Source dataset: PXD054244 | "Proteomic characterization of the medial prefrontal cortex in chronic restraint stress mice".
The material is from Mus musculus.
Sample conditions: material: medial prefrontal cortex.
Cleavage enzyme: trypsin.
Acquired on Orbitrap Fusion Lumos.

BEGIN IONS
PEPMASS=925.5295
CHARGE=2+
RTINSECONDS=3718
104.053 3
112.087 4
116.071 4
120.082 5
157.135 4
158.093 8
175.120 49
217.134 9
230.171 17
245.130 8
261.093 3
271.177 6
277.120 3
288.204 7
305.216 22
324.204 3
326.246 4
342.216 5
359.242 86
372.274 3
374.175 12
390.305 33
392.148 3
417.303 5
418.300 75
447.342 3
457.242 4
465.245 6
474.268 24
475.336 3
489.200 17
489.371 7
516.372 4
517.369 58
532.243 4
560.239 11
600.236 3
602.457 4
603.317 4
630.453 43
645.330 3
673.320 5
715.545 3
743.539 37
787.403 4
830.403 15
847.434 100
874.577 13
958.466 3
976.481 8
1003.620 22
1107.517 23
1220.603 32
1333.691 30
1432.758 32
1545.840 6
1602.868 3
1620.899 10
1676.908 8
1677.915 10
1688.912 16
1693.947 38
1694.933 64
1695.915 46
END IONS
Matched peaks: immonium M 104.05, immonium R-NH3 112.09, immonium F 120.08, y1-NH3 158.09, y1 175.12, internal PF-CO 217.13, internal PF 245.13, internal ME 261.09, y2-NH3 271.18, internal FE 277.12, y2 288.20, intact tag 305.22, internal VIL 326.25, y3-NH3 342.22, y3 359.24, internal LME 374.18, a1 390.31, internal FED 392.15, b1 418.30, y4-NH3 457.24, y4 474.27, internal PFED 489.20, a2 489.37, b2 517.37, internal PFEDA 560.24, a3 602.46, y5 603.32, b3 630.45, internal PFEDAL 673.32, a4 715.55, b4 743.54, y7-NH3 830.40, y7 847.43, b5 874.58, y8-H2O 958.47, y8 976.48, b6 1003.62, y9 1107.52, y10 1220.60, y11 1333.69, y12 1432.76
Proposed peptides: {"[+304.2071]-LVILMEPFEDALR": "secure"}
Modifications: a TMTpro tag on the N-terminus | Chemical formula: C79[13C]7H141N17[15N]2O23S | Precursor error: +5.4 ppm | Share of listed intensity explained: 76% | Backbone bonds with an ion: 11 of 12 | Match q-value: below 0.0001 | Protein's organism: Mus musculus | Stretches of unproven order: P7-F8